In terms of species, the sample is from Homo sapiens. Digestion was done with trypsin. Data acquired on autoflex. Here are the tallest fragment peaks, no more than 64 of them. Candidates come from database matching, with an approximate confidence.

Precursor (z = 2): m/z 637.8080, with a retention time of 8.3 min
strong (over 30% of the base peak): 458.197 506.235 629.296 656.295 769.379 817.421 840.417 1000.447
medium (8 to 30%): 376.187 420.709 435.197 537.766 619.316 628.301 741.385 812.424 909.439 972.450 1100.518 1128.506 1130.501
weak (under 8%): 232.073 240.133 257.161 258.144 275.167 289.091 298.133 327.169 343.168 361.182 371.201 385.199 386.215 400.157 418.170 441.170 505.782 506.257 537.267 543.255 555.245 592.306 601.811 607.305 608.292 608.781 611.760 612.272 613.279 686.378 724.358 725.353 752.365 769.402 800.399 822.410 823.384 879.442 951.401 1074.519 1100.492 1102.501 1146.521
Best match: RGEDPTIAC(+57.02)QK
How sure: 0.99
Mods: carbamidomethylation on C9 | Monoisotopic mass: 1273.6085 Da | Intensity explained: 82% | Taxon: Homo sapiens | Order not shown by the fragments: R1-E3
Annotated peaks: int(AC(+57.02)) (232.07) | y(2)-H2O (257.16) | y(2)-NH3 (258.14) | y(2) (275.17) | b(3) (343.17) | b(7)-H2O^2+ (376.19) | b(7)^2+ (385.20) | y(3)-NH3 (418.17) | b(8)^2+ (420.71) | y(3) (435.20) | b(4)-NH3 (441.17) | b(4) (458.20) | y(4) (506.24) | int(PTIAC(+57.02)) (543.26) | b(5) (555.25) | y(5) (619.32) | a(6) (628.30) | precursor-NH3^2+ (629.30) | b(6) (656.30) | a(7) (741.39) | b(7)-NH3 (752.37) | b(7) (769.38) | y(7)-NH3 (800.40) | a(8) (812.42) | y(7) (817.42) | b(8)-H2O (822.41) | b(8)-NH3 (823.38) | b(8) (840.42) | a(9) (972.45) | b(9) (1000.45) | y(10)-H2O (1100.49) | b(10) (1128.51)